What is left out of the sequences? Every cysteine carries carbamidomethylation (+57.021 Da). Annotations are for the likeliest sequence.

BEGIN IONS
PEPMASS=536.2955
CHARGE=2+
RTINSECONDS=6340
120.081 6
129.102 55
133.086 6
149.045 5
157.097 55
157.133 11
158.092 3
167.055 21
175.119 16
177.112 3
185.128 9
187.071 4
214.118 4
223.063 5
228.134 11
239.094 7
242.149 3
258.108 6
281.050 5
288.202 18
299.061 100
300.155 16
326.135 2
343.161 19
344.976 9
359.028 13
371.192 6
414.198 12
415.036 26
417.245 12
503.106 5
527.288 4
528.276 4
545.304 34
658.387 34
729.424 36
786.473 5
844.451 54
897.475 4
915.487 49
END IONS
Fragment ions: y1 (175.12), y2 (288.20), y3 (417.25), y4 (545.30), y5 (658.39), y6 (729.42), y7 (844.45), y8 (915.49), b1 (157.10), b2 (228.13), b3 (343.16), b4 (414.20), b8 (897.48), y1-NH3 (158.09), y4-NH3 (528.28), a1 (129.10), int. AL-CO (157.13), int. AL (185.13), int. AD (187.07), int. LQ (242.15), int. QE (258.11), int. DAL (300.16), int. LQE (371.19)
Ranked matches: {"[Carbamyl]-LADALQELR": "90%"}
Mods: carbamylation on the N-terminus | Molecular formula: C45H78N14O16 | Bonds covered: 8 of 8 | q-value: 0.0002 | Neutral mass: 1070.576 Da

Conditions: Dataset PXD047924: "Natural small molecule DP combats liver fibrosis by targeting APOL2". organism=Homo sapiens. Sample details: strain: LX-2; material: hepatic stellate cells (live-cell labeling); comparison: 10 µM DP-PT probe versus no-probe control. Cleavage enzyme: trypsin. Measured on Q Exactive (HCD).